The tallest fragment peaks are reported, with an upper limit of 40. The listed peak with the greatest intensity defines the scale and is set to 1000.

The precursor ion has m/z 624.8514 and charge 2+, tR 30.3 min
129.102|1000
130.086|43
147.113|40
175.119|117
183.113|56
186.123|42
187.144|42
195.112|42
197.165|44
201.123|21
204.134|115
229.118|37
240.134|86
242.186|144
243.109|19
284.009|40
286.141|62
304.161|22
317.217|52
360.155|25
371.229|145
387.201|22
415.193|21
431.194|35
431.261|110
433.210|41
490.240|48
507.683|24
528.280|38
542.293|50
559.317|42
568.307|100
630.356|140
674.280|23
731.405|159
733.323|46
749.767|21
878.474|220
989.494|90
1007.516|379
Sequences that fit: {"IKEFTAQNLGK": "99%"}
Mods: none; Molecular formula: C56H93N15O17; Mass error: +0.7 ppm; Matched intensity: 77%; From protein: Eukaryotic translation initiation factor 3 subunit H (EIF3H, O15372); Precursor neutral mass: 1247.688 Da
Fragment ions: y1-H2O = 129.102, y1-NH3 = 130.086, y1 = 147.113, y2-H2O = 186.123, y2 = 204.134, b2 = 242.186, int(QN) = 243.109, y3 = 317.217, b3 = 371.229, int(TAQN) = 415.193, y4 = 431.261, y5-NH3 = 542.293, y5 = 559.317, y10²⁺ = 568.307, y6 = 630.356, y7 = 731.405, y8 = 878.474, y9-H2O = 989.494, y9 = 1007.516

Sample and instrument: The sample under study is from Homo sapiens. For these spectra the fragmentation method was HCD.